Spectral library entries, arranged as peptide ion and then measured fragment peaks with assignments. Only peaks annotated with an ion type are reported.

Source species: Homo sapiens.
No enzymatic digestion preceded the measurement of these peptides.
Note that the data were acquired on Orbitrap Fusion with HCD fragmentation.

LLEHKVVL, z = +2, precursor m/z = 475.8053
84.044=4 [imm. E-H2O]
84.080=31 [imm. K-NH3]
86.096=100 [imm. L/I]
110.071=32 [imm. H]
132.102=10 [y1]
199.180=29 [a2]
227.176=12 [b2]
231.170=7 [y2]
243.134=4 [int(LE)]
249.098=8 [int(EH-H2O)]
266.162=8 [int(HK)]
267.109=10 [int(EH)]
353.716=4 [y6-H2O^2+]
360.726=3 [b6^2+]
362.722=6 [y6^2+]
365.230=4 [int(HKV)]
377.193=4 [int(EHK-H2O)]
395.204=4 [int(EHK)]
410.259=15 [b7^2+]
419.267=5 [y7^2+]
458.333=5 [y4]
494.274=10 [int(EHKV)]
595.394=5 [y5]
603.370=7 [b5-H2O]
621.374=5 [b5]
703.423=4 [b6-NH3]
706.429=8 [y6-H2O]
720.443=13 [b6]
724.437=9 [y6]
819.516=4 [b7]
837.524=4 [y7]
Certainty: firm, 99%

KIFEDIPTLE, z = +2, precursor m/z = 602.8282
86.096=49 [imm. L/I]
102.055=7 [imm. E]
120.081=12 [imm. F]
130.050=9 [y1-H2O]
148.060=53 [y1]
171.113=8 [int(PT-CO)]
181.097=16 [int(PT-H2O)]
187.144=6 [int(TL-CO)]
199.108=8 [int(PT)]
214.192=5 [a2]
215.139=6 [int(TL)]
242.187=4 [b2]
261.145=38 [y2]
277.119=5 [int(FE)]
294.182=6 [int(IPT-H2O)]
312.192=6 [int(IPT)]
362.193=4 [y3]
389.255=4 [b3]
392.146=17 [int(FED)]
441.235=6 [y4-H2O]
459.246=74 [y4]
463.754=5 [b8-H2O^2+]
472.760=3 [b8^2+]
505.230=12 [int(IFED)]
518.299=8 [b4]
520.296=35 [b9-H2O^2+]
529.301=9 [b9^2+]
572.327=5 [y5]
593.823=21 [prec-H2O^2+]
615.314=5 [b5-H2O]
633.326=19 [b5]
718.414=15 [a6]
728.401=7 [b6-H2O]
746.409=100 [b6]
843.462=4 [b7]
926.499=32 [b8-H2O]
944.509=54 [b8]
1057.593=44 [b9]
Certainty: firm, 99%

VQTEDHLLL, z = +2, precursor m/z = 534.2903
84.044=9 [imm. E-H2O]
86.096=100 [imm. L/I]
110.071=60 [imm. H]
132.102=24 [y1]
200.140=7 [a2]
211.108=29 [b2-NH3]
223.156=8 [int(HL-CO)]
225.098=13 [int(DH-CO)]
228.134=65 [b2]
245.186=14 [y2]
251.150=11 [int(HL)]
253.093=15 [int(DH)]
329.182=7 [b3]
366.177=9 [int(DHL)]
382.136=7 [int(EDH)]
412.202=8 [b7^2+]
459.741=9 [b8-H2O^2+]
468.743=48 [b8^2+]
475.750=9 [y8-H2O^2+]
483.184=24 [int(TEDH)]
525.285=64 [prec-H2O^2+]
692.300=8 [b6-H2O]
710.310=11 [b6]
739.400=8 [y6]
823.396=18 [b7]
840.446=94 [y7]
936.478=18 [b8]
951.471=15 [y8-NH3]
968.501=7 [y8]
Certainty: firm, 99%

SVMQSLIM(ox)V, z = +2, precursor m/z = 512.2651
86.096=61 [imm. L/I]
101.071=5 [imm. Q]
104.053=31 [imm. M]
118.086=29 [y1]
159.113=100 [a2]
187.108=42 [b2]
198.088=6 [int(QS-H2O)]
201.124=38 [y2-CH4SO]
216.098=6 [int(QS)]
247.112=5 [y2-H2O]
260.107=27 [int(MQ)]
261.127=7 [int(IM(ox))]
265.122=76 [y2]
314.208=11 [y3-CH4SO]
318.149=9 [b3]
329.128=14 [int(MQS-H2O)]
329.183=5 [int(QSL)]
347.139=11 [int(MQS)]
378.206=27 [y3]
446.207=15 [b4]
460.222=5 [int(MQSL)]
461.243=8 [int(SLIM(ox))]
480.265=5 [prec-CH4SO^2+]
491.291=6 [y4]
503.754=4 [prec-NH3^2+]
514.325=4 [y5-CH4SO]
515.229=6 [b5-H2O]
533.240=8 [b5]
578.323=16 [y5]
628.313=14 [b6-H2O]
646.324=22 [b6]
706.381=10 [y6]
741.397=12 [b7-H2O]
759.407=28 [b7]
773.423=8 [y7-CH4SO]
837.421=21 [y7]
888.431=6 [b8-H2O]
906.442=25 [b8]
Certainty: firm, 99%

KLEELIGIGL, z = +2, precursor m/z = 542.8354
84.044=4 [imm. E-H2O]
84.081=41 [imm. K-NH3]
86.096=100 [imm. L/I]
132.102=47 [y1]
171.113=13 [y2-H2O]
189.124=76 [y2]
215.139=4 [int(LE-CO)]
228.135=5 [int(GIG)]
242.187=3 [b2]
243.134=4 [int(LE)]
259.093=3 [int(EE)]
302.208=3 [y3]
341.219=4 [y4-H2O]
353.219=3 [b3-H2O]
354.166=3 [int(LEE-H2O)]
359.229=15 [y4]
371.229=3 [b3]
372.177=6 [int(LEE)]
448.777=6 [b8^2+]
472.314=6 [y5]
477.287=8 [b9^2+]
485.261=3 [int(LEEL)]
500.272=3 [b4]
533.830=14 [prec-H2O^2+]
585.362=4 [a5]
595.346=3 [b5-H2O]
613.356=16 [b5]
698.444=3 [a6]
726.440=34 [b6]
755.464=3 [a7]
765.450=4 [b7-H2O]
783.461=38 [b7]
868.554=5 [a8]
878.534=3 [b8-H2O]
896.545=71 [b8]
953.566=18 [b9]
Certainty: firm, 99%